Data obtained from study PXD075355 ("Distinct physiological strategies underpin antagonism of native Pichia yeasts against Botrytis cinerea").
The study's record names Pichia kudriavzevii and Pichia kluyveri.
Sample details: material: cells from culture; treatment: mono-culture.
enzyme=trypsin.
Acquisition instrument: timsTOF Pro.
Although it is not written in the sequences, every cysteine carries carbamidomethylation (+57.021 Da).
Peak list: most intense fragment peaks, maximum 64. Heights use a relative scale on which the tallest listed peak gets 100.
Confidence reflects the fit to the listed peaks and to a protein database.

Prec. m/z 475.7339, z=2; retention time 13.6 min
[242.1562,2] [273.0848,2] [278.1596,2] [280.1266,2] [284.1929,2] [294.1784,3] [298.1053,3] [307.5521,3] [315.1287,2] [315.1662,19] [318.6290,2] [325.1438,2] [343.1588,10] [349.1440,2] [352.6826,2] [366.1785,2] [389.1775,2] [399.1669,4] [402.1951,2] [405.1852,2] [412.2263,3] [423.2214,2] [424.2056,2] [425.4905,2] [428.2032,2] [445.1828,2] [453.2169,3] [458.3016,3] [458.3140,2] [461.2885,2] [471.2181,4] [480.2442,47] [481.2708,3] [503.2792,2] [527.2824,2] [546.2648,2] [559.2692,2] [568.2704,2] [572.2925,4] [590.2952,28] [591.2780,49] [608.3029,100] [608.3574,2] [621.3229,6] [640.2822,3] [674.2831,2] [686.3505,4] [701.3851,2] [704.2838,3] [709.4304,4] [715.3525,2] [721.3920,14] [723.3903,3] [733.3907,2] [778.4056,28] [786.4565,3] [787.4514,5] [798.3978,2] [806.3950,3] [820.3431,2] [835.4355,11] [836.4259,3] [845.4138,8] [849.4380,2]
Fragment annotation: y2 at 294.18; y3 at 423.22; y4 at 480.24; y5 at 608.30; y6 at 721.39; y7 at 778.41; y8 at 835.44; b4 at 343.16; b5 at 471.22; y5-H2O at 590.30; y5-NH3 at 591.28; y6-NH3²⁺ at 352.68; a4 at 315.17; internal-QGE at 315.13
Ranking:
  N[Deamidated]GGIQGEFK (prob. 0.99)
Modifications: deamidation on N1 | Molecular formula: C41H63N11O15 | Calculated monoisotopic mass: 949.4505 Da | Mass error: +2.9 ppm | Taxon: Pichia kluyveri | Measured neutral mass: 949.453 Da | Order taken from the database: F8-K9